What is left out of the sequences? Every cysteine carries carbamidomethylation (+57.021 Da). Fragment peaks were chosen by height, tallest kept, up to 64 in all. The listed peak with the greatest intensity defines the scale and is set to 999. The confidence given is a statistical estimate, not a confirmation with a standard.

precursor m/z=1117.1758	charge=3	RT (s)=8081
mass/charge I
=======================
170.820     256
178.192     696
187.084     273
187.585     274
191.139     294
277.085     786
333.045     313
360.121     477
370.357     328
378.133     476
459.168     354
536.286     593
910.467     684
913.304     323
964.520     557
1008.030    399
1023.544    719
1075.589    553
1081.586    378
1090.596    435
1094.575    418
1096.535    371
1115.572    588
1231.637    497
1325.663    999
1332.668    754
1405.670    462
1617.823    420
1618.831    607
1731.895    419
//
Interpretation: M(+15.99)ETYCSSGSTDTSPVIDAVTHALTATTPYTR
Match probability: 0.90
Precursor error: -2.1 ppm
Matched intensity: 48%
Bond coverage: 10 of 30
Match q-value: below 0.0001
Order not shown by the fragments: M1-E2, Y4-T10, D11-I16, D17-V19, T24-T27, P28-R31
Fragment ions: 536.286: y4, 910.467: y8, 1023.544: y9, 1094.575: y10, 1231.637: y11, 1332.668: y12, 1617.823: y15, 1115.572: y21^2, 277.085: b2, 378.133: b3, 360.121: b3-H2O, 1618.831: y15 isotope

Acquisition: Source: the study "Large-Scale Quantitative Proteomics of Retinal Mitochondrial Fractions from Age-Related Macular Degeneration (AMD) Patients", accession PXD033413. The specimen is from Homo sapiens. Cleavage enzyme: trypsin. MS/MS acquired on Orbitrap Fusion Lumos.